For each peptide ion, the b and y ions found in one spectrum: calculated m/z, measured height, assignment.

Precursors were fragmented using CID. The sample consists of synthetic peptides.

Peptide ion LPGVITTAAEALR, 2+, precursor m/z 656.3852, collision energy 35
211.144	22	b2
268.166	44	b3
288.203	12	y2
359.240	62	y3
366.206	4	y7(2+)
367.234	285	b4
416.730	1	y8(2+)
473.272	6	y9(2+)
480.318	153	b5
488.283	70	y4
522.806	3	y10(2+)
551.317	20	y11(2+)
559.320	176	y5
581.366	53	b6
599.843	812	y12(2+)
630.357	188	y6
682.413	19	b7
731.405	312	y7
753.451	32	b8
824.488	16	b9
832.452	874	y8
945.536	999	y9
953.530	28	b10
1024.567	18	b11
1044.605	64	y10
1101.626	225	y11
1137.651	14	b12
1198.679	21	y12

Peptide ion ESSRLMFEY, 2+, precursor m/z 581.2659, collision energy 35
182.081	408	y1
217.082	25	b2
287.153	9	b5(2+)
304.114	5	b3
311.124	315	y2
352.673	5	b6(2+)
426.208	54	b7(2+)
429.713	12	y6(2+)
458.192	999	y3
460.215	104	b4
473.229	23	y7(2+)
490.729	974	b8(2+)
516.745	24	y8(2+)
573.299	118	b5
589.233	103	y4
702.317	92	y5
704.340	884	b6
851.408	739	b7
858.418	31	y6
945.450	98	y7
980.451	797	b8
1032.482	6	y8

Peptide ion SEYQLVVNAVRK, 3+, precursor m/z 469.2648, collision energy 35
147.113	1	y1
152.111	1	y2(2+)
201.645	1	y3(2+)
217.082	107	b2
237.163	1	y4(2+)
294.185	5	y5(2+)
303.214	1	y2
343.719	9	y6(2+)
380.145	11	b3
393.253	16	y7(2+)
402.282	3	y3
449.795	38	y8(2+)
473.319	2	y4
508.204	4	b4
513.825	85	y9(2+)
587.362	8	y5
595.356	999	y10(2+)
621.288	4	b5
630.341	2	b11(2+)
659.878	33	y11(2+)
686.431	2	y6
720.356	4	b6
785.499	1	y7
819.425	1	b7
898.583	1	y8
1004.505	1	b9

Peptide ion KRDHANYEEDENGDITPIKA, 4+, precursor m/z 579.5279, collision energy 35
166.121	1	y3(2+)
203.447	6	b5(3+)
214.647	138	y4(2+)
218.150	93	y2
265.171	126	y5(2+)
269.148	12	b4(2+)
285.203	12	b2
304.667	11	b5(2+)
321.713	56	y6(2+)
331.234	29	y3
379.226	33	y7(2+)
381.844	8	b9(3+)
400.230	34	b3
407.737	83	y8(2+)
420.186	29	b10(3+)
428.287	739	y4
443.220	31	b7(2+)
463.201	223	b11(3+)
464.759	142	y9(2+)
501.215	188	b12(3+)
507.741	43	b8(2+)
520.222	280	b13(3+)
529.280	877	y10(2+)
529.334	877	y5
558.564	368	b14(3+)
572.263	50	b9(2+)
596.259	475	b15(3+)
608.326	18	b5
629.776	927	b10(2+)
629.942	927	b16(3+)
639.294	21	y17(3+)
642.419	266	y6
651.315	47	y12(2+)
662.293	108	b17(3+)
694.297	420	b11(2+)
722.369	27	b6
729.670	79	y19(3+)
742.686	248	b19(3+)
751.319	186	b12(2+)
757.445	98	y7
779.829	107	b13(2+)
797.368	24	y14(2+)
814.467	74	y8
837.343	999	b14(2+)
854.389	11	y15(2+)
885.433	152	b7
893.885	293	b15(2+)
928.510	23	y9
944.409	237	b16(2+)
958.437	4	y17(2+)
1014.475	6	b8
1049.477	40	b18(2+)
1057.552	2	y10
1258.545	2	b10

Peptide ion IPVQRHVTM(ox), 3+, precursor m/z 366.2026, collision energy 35
166.053	20	y1
211.144	11	b2
252.118	1	y4(2+)
267.101	17	y2
330.168	5	y5(2+)
366.169	1	y3
366.219	1	b6(2+)
394.198	2	y6(2+)
415.753	26	b7(2+)
438.271	1	b4
443.732	97	y7(2+)
466.277	65	b8(2+)
492.258	999	y8(2+)
503.228	1	y4
594.372	1	b5
659.329	1	y5
731.431	1	b6
787.388	3	y6
886.456	1	y7

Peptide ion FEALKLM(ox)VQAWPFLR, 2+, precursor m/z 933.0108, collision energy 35
277.118	70	b2
288.203	28	y2
348.155	280	b3
425.231	20	b7(2+)
435.271	56	y3
459.253	20	y7(2+)
461.239	106	b4
532.324	999	y4
574.313	36	b10(2+)
582.305	32	y9(2+)
589.334	51	b5
667.352	18	b11(2+)
702.419	310	b6
718.404	390	y5
759.437	215	y12(2+)
789.413	416	b13(2+)
789.441	416	y6
794.955	87	y13(2+)
849.454	150	b7
859.477	173	y14(2+)
917.499	438	y7
948.522	80	b8
1016.568	192	y8
1076.581	85	b9
1147.618	114	b10
1163.603	245	y9
1276.687	324	y10
1333.697	291	b11
1404.782	74	y11
1430.750	13	b12
1517.866	12	y12
1588.903	6	y13
1690.903	19	b14

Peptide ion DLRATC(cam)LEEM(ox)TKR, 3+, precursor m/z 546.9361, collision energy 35
175.119	254	y1
228.632	29	b4(2+)
229.118	103	b2
276.152	152	y4(2+)
279.156	118	b5(2+)
303.214	191	y2
340.673	379	y5(2+)
359.171	201	b6(2+)
385.219	144	b3
404.262	449	y3
405.195	218	y6(2+)
415.713	261	b7(2+)
456.257	144	b4
461.737	131	y7(2+)
480.234	228	b8(2+)
551.297	184	y4
557.304	279	b5
592.276	62	y9(2+)
618.273	119	b10(2+)
627.794	257	y10(2+)
668.797	90	b11(2+)
680.340	940	y5
705.845	702	y11(2+)
717.335	999	b6
762.387	25	y12(2+)
809.382	606	y6
830.419	646	b7
922.466	115	y7
959.461	602	b8
1082.497	10	y8
1088.504	159	b9
1183.545	1	y9
1235.539	22	b10
1254.582	3	y10
1336.587	37	b11

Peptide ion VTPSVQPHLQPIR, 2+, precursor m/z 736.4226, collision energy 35
288.203	5	y2
298.176	2	b3
382.232	9	y6(2+)
385.208	76	b4
385.256	76	y3
480.269	4	b9(2+)
484.277	14	b5
513.314	46	y4
544.298	25	b10(2+)
544.322	25	y9(2+)
592.825	15	b11(2+)
612.335	47	b6
626.398	31	y5
636.365	999	y11(2+)
649.367	14	b12(2+)
686.888	59	y12(2+)
763.457	11	y6
846.447	12	b8
860.510	215	y7
959.531	27	b9
988.569	86	y8
1087.589	64	b10
1087.637	64	y9
1174.669	2	y10
1184.642	7	b11
1271.722	31	y11
1297.726	16	b12

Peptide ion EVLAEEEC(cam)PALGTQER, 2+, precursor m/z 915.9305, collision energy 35
304.162	24	y2
342.202	15	b3
413.239	33	b4
432.220	66	y3
516.251	6	y9(2+)
533.268	98	y4
542.282	64	b5
580.772	1	y10(2+)
590.289	935	y5
645.293	6	y11(2+)
671.325	73	b6
703.373	295	y6
709.814	25	y12(2+)
745.333	98	y13(2+)
774.410	40	y7
800.367	207	b7
801.875	270	y14(2+)
851.409	34	y15(2+)
871.463	999	y8
960.398	401	b8
1031.494	524	y9
1057.451	14	b9
1128.488	169	b10
1160.536	245	y10
1241.572	566	b11
1289.579	263	y11
1298.593	63	b12
1399.641	67	b13
1418.622	146	y12
1489.659	78	y13
1527.700	29	b14
1602.743	8	y14
1656.742	30	b15